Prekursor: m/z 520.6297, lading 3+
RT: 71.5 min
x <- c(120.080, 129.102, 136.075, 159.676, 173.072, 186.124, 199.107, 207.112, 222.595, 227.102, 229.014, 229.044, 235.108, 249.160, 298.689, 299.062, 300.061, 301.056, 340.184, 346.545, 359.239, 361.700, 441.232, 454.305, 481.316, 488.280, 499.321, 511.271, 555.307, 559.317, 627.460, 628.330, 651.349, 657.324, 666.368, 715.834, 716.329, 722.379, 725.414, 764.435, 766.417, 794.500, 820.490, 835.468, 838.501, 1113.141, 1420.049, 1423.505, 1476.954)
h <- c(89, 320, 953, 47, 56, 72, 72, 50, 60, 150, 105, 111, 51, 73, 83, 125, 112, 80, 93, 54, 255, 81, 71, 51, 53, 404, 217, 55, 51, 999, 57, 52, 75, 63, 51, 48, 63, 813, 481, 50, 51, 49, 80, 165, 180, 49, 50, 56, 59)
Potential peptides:
#1 (cam)-KVLTPELYAELRA [toss-up]
#2 K(cam)VLTPELYAELRA [long shot]
The fragments leave the site open.
Interpreted peaks (top candidate): 359.239 -> y3; 488.280 -> y4; 559.317 -> y5; 722.379 -> y6; 835.468 -> y7; 186.124 -> b1; 499.321 -> b4; 298.689 -> b5^2+; 725.414 -> b6; 838.501 -> b7; 481.316 -> b4-18; 820.490 -> b7-18; 199.107 -> int TP; 207.112 -> int YA-28; 227.102 -> int PE; 235.108 -> int YA; 340.184 -> int PEL; 441.232 -> int LTPE; 136.075 -> immonium Y

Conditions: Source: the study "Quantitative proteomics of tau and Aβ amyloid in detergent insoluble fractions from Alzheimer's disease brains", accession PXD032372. The analysed material came from Homo sapiens. Conditions of this sample: material: frontal cortex; clinical group: Alzheimer's disease. Peptides were produced with Lys-N as the protease. The spectra come from Orbitrap Eclipse, and fragmentation was by HCD.